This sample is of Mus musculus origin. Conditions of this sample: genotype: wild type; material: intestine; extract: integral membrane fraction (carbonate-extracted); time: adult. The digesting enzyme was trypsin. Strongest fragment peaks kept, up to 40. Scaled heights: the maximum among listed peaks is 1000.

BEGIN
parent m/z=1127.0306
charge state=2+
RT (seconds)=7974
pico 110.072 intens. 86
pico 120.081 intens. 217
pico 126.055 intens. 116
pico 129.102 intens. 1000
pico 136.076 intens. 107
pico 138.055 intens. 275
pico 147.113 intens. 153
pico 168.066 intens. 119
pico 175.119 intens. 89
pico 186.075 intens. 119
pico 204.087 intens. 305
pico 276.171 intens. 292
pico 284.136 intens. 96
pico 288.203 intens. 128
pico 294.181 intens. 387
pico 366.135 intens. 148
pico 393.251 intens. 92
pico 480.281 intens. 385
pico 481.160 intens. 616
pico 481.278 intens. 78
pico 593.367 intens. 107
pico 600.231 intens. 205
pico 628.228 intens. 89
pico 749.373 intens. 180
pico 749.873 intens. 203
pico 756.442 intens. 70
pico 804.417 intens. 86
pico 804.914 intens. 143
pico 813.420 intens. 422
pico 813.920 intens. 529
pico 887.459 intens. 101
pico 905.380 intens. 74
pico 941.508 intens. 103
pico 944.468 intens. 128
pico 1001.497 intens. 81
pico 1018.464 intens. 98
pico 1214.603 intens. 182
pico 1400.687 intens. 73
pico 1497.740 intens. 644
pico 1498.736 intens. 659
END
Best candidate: TC(+47.98)IDFKPWSGEANYISVFK
Reliability: very likely, 85%
Alternative assignments: another sequence or form (long shot, 15%)
PTMs: trioxidation on C2
Monoisotopic mass: 2252.0460 Da
Error: +0.3 ppm
Explained intensity: 80%
Bond coverage: 12 of 18
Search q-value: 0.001
Observed mass: 2252.047 Da
Peaks accounted for: 147.113 is y1, 294.181 is y2, 393.251 is y3, 480.281 is y4, 593.367 is y5, 941.508 is y8, 1214.603 is y11, 1400.687 is y12, 1497.740 is y13, 749.373 is y13^2+, 813.420 is y14^2+, 944.468 is y16^2+, 366.135 is b3, 481.160 is b4, 628.228 is b5, 129.102 is y1-18, 276.171 is y2-18, 804.417 is y14-18^2+, 804.914 is y14-17^2+, 600.231 is a5, 120.081 is Imm-F, 136.076 is Imm-Y, 749.873 is y13^2+ iso1, 813.920 is y14^2+ iso1, 1498.736 is y13 iso1